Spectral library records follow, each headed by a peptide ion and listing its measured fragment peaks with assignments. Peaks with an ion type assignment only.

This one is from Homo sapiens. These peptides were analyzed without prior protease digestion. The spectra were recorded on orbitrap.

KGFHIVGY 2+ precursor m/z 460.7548
{72.081, 56} "Imm-V"
{84.082, 42} "Imm-K-NH3"
{86.097, 100} "Imm-L/I"
{110.072, 15} "Imm-H"
{120.081, 14} "Imm-F"
{129.103, 27} "internal VG-CO"
{136.076, 39} "Imm-Y"
{157.097, 4} "internal VG"
{182.082, 47} "y1"
{185.165, 4} "internal IV-CO"
{213.160, 3} "internal IV"
{223.156, 4} "internal HI-CO"
{239.103, 42} "y2"
{251.149, 5} "internal HI"
{283.657, 2} "b5-NH3(2+)"
{285.135, 2} "internal FH"
{315.179, 1} "b3-H2O"
{333.193, 2} "b3"
{338.170, 5} "y3"
{342.157, 11} "internal GFH"
{398.217, 2} "internal FHI"
{442.255, 4} "a4"
{452.244, 7} "p-NH3(2+)"
{453.225, 17} "b4-NH3"
{455.241, 9} "internal GFHI"
{470.252, 61} "b4"
{555.342, 14} "a5"
{565.327, 3} "b5-H2O"
{566.309, 6} "b5-NH3"
{583.336, 46} "b5"
{588.314, 1} "y5"
{654.414, 8} "a6"
{664.394, 1} "b6-H2O"
{682.408, 13} "b6"
{739.423, 4} "b7"
{920.501, 6} "p"
Probability correct: 99%

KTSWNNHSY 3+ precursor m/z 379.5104
{84.081, 100} "Imm-K-NH3"
{87.056, 10} "Imm-N"
{101.107, 3} "a1"
{110.072, 24} "Imm-H"
{136.076, 28} "Imm-Y"
{182.082, 8} "y1"
{212.140, 4} "b2-H2O"
{213.123, 1} "b2-NH3"
{230.150, 4} "b2"
{269.114, 3} "y2"
{274.120, 1} "y6(3+)"
{299.172, 1} "b3-H2O"
{317.183, 4} "b3"
{321.131, 2} "internal NHS-H2O"
{339.141, 2} "internal NHS"
{366.152, 4} "internal NNH"
{388.161, 5} "y3-H2O"
{406.173, 8} "y3"
{453.185, 2} "internal NNHS"
{502.206, 1} "y4-H2O"
{503.188, 4} "y4-NH3"
{503.262, 1} "b4"
{520.216, 7} "y4"
{617.229, 7} "y5-NH3"
{634.255, 5} "y5"
{714.317, 2} "b6-NH3"
{1136.510, 21} "p"
Probability correct: 99%

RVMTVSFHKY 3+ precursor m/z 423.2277
{104.053, 9} "Imm-M"
{110.072, 34} "Imm-H"
{112.087, 2} "Imm-R-NH3"
{120.081, 14} "b2-NH3(2+)"
{136.076, 18} "Imm-Y"
{182.080, 1} "y1"
{228.182, 4} "a2"
{256.177, 18} "b2"
{266.162, 34} "internal HK"
{285.135, 15} "internal FH"
{293.151, 2} "y2-NH3"
{310.177, 21} "y2"
{354.156, 15} "internal SFH-H2O"
{359.223, 6} "a3"
{372.168, 31} "internal SFH"
{387.218, 42} "b3"
{447.235, 25} "y3"
{460.270, 16} "a4"
{470.256, 41} "b4-H2O"
{488.265, 100} "b4"
{500.260, 15} "internal SFHK"
{559.341, 19} "a5"
{587.338, 15} "b5"
{594.306, 6} "y4"
{663.325, 1} "y5-H2O"
{674.369, 10} "b6"
{681.338, 31} "y5"
{780.397, 3} "y6"
{793.443, 4} "a7"
{821.427, 2} "b7"
{1267.666, 29} "p"
Probability correct: 99%

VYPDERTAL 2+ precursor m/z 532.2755
{84.045, 3} "Imm-E-H2O"
{86.097, 20} "Imm-L/I"
{102.055, 1} "Imm-E"
{132.102, 4} "y1"
{136.075, 31} "Imm-Y"
{185.129, 1} "y2-H2O"
{203.138, 2} "y2"
{213.086, 2} "internal PD"
{235.144, 31} "a2"
{263.139, 6} "b2"
{392.201, 1} "y7-H2O(2+)"
{460.289, 2} "y4"
{589.329, 29} "y5"
{670.311, 7} "internal PDERTA"
{704.358, 22} "y6"
{801.407, 100} "y7"
Probability correct: 99%